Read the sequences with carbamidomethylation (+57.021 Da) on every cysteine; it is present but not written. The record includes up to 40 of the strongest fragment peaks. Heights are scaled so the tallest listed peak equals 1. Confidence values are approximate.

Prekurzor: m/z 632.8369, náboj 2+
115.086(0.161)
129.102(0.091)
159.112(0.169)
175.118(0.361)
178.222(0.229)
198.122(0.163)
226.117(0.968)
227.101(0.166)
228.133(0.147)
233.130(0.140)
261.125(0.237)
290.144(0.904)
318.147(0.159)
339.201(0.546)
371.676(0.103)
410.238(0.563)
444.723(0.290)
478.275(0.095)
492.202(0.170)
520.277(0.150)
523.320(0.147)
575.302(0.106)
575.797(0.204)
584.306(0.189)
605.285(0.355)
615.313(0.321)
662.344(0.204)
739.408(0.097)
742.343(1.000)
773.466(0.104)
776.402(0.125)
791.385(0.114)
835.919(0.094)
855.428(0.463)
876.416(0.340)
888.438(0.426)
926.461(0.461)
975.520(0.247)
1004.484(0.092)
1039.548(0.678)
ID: PQLAIHLSDDR [very strong, 99%]
Modified residues: none
Elemental formula: C54H89N17O18
Theoretical neutral mass: 1263.6571 Da
Error: +1.7 ppm
Intensity explained: 68%
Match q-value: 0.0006
Precursor neutral mass: 1263.659 Da
Specificity: one end was not made by the enzyme
Marked peaks: 175.118 [y1+], 290.144 [y2+], 492.202 [y4+], 605.285 [y5+], 742.343 [y6+], 371.676 [y6++], 855.428 [y7+], 926.461 [y8+], 1039.548 [y9+], 520.277 [y9++], 584.306 [y10++], 226.117 [b2+], 339.201 [b3+], 410.238 [b4+], 523.320 [b5+], 773.466 [b7+], 975.520 [b9+], 575.302 [y10-H2O++], 575.797 [y10-NH3++], 198.122 [a2+]

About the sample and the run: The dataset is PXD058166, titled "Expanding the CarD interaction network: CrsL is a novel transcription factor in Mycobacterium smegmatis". The origin of the sample is Mycolicibacterium smegmatis. Sample details: material: cells; genotype: ApeB-FLAG; treatment: anhydrotetracycline induction; dose: 10 ng/mL anhydrotetracycline; time: stationary phase (24 h); medium: Middlebrook 7H9 with 0.2% glycerol and 0.05% Tween 80; extract: anti-FLAG immunoprecipitation eluate. The proteins were cleaved with trypsin. Instrument = Orbitrap Fusion Lumos; fragmentation = HCD.